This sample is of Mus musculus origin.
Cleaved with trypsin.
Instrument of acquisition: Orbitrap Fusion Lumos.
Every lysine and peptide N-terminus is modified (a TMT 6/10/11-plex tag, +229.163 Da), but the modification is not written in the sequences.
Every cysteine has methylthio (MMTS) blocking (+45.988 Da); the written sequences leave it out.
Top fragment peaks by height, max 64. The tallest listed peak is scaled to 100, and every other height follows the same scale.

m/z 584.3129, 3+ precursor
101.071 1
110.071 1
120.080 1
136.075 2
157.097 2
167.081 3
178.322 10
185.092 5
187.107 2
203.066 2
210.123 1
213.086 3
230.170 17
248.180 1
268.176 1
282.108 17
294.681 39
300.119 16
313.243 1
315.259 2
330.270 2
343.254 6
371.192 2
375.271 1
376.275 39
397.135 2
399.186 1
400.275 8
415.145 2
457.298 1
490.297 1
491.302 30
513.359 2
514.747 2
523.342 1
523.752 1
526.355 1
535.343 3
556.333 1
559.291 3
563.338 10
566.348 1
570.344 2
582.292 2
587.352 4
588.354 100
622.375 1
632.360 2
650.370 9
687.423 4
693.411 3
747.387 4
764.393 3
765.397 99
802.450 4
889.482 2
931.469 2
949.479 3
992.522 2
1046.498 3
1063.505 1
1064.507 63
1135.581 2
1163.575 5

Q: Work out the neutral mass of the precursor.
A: Result 1749.917 Da; calc: (m/z − 1.00728) × 3.

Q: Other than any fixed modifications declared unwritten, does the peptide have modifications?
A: None to report.

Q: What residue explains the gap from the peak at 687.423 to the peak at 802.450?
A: The distance between the peaks is 115.027, which fits the residue mass of aspartate (D), 115.027.

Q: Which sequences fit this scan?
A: IGYSDPSDVPDK (almost certain, 99%)

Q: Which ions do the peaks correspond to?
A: [(376.275, "y_1+"), (491.302, "y_2+"), (588.354, "y_3+"), (294.681, "y_3++"), (687.423, "y_4+"), (802.450, "y_5+"), (889.482, "y_6+"), (343.254, "b_1+"), (400.275, "b_2+"), (563.338, "b_3+"), (650.370, "b_4+"), (765.397, "b_5+"), (949.479, "b_7+"), (1064.507, "b_8+"), (1163.575, "b_9+"), (570.344, "y_3-H2O+"), (632.360, "b_4-H2O+"), (747.387, "b_5-H2O+"), (931.469, "b_7-H2O+"), (1046.498, "b_8-H2O+"), (315.259, "a_1+"), (535.343, "a_3+"), (622.375, "a_4+"), (1135.581, "a_9+"), (157.097, "PS-CO internal"), (167.081, "PS-H2O internal"), (185.092, "PS internal"), (203.066, "SD internal"), (213.086, "DP internal"), (282.108, "SDP-H2O internal"), (300.119, "SDP internal"), (399.186, "PSDV internal"), (415.145, "DPSD internal"), (136.075, "immonium Y"), (230.170, "tag ion")]

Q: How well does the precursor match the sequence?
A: m/z calculated: 584.3136. Resulting error: -1.3 ppm.

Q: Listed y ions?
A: y1, y2, y3, y4, y5 and y6.

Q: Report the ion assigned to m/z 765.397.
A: You are looking at b_5+ at m/z 765.397, which corresponds to the first 5 residues (IGYSD), charge 1+.